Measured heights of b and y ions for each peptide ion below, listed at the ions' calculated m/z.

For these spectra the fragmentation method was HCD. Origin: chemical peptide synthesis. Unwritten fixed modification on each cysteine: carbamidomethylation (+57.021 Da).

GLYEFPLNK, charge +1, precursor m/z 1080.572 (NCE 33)
147.11	2	y1
171.11	2	b2
261.16	38	y2
334.18	21	b3
374.24	9	y3
463.22	14	b4
471.29	100	y4
610.29	3	b5
618.36	20	y5
707.34	3	b6
747.40	4	y6
820.42	2	b7
910.47	3	y7
934.47	1	b8

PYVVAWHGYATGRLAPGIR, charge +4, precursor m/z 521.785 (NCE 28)
175.12	6	y1
261.12	21	b2
360.19	10	b3
427.22	7	b7++
455.73	3	b8++
456.92	17	y13+++
518.95	8	y14+++
530.30	4	b5
542.63	22	y15+++
575.65	41	y16+++
587.84	10	y11++
608.67	100	y17+++
616.35	55	y12++
663.03	65	y18+++
684.88	16	y13++
777.92	10	y14++
813.44	18	y15++
862.97	8	y16++

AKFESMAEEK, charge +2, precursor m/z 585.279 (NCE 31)
147.11	8	y1
200.14	33	b2
276.16	11	y2
347.21	11	b3
405.20	6	y3
476.24	12	y4
485.71	1	y8++
549.76	21	y9++
563.28	1	b5
607.28	6	y5
694.31	28	y6
765.36	2	b7
823.35	33	y7
894.40	4	b8
970.42	100	y8
1023.45	2	b9
1098.51	1	y9

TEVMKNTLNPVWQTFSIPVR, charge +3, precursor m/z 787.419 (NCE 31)
175.12	12	y1
231.10	44	b2
274.19	1	y2
330.17	22	b3
371.24	58	y3
402.70	2	b7++
461.21	3	b4
484.32	17	y4
516.26	20	b9++
564.79	14	b10++
567.31	2	y9++
571.36	39	y5
589.30	2	b5
614.32	2	b11++
665.37	10	y11++
703.34	6	b6
707.36	8	b12++
718.42	50	y6
771.39	2	b13++
778.93	2	y13++
804.39	10	b7
819.47	85	y7
821.92	2	b14++
917.48	15	b8
947.53	66	y8
950.53	2	y16++
1031.52	53	b9
1065.58	2	y18++
1133.61	100	y9
1227.64	21	b11
1232.68	5	y10
1329.73	10	y11

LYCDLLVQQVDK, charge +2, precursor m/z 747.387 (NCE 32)
147.11	12	y1
262.14	33	y2
277.15	43	b2
361.21	24	y3
437.19	17	b3
489.27	37	y4
552.21	27	b4
609.31	4	y10++
617.33	62	y5
665.30	14	b5
690.85	1	y11++
716.39	100	y6
778.38	5	b6
829.48	77	y7
877.45	2	b7
942.56	38	y8
1005.51	1	b8
1057.59	48	y9
1217.62	68	y10
1380.68	6	y11

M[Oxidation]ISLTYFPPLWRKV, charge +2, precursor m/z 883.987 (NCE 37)
261.13	39	b2
348.16	27	b3
402.28	8	y3
448.28	4	y7++
461.24	3	b4
588.36	5	y4
798.50	13	y6
895.55	100	y7
1042.62	35	y8
1205.68	29	y9
1306.73	27	y10
1419.81	9	y11
1506.85	18	y12

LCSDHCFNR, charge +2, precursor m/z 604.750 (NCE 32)
175.12	26	y1
274.12	26	b2
367.16	30	y5++
436.23	22	y3
468.19	26	y7++
548.21	100	y8++
596.26	38	y4
733.32	45	y5
935.38	73	y7

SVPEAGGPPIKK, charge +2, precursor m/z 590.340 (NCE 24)
147.11	1	y1
187.11	3	b2
275.21	1	y2
284.16	1	b3
384.24	1	y8++
413.20	1	b4
448.76	1	y9++
484.24	1	b5
485.34	1	y4
497.29	100	y10++
541.26	1	b6
546.82	1	y11++
582.40	1	y5
598.28	1	b7
639.42	1	y6
696.44	2	y7
767.48	3	y8
896.52	1	y9
905.47	1	b10
993.57	7	y10
1033.57	1	b11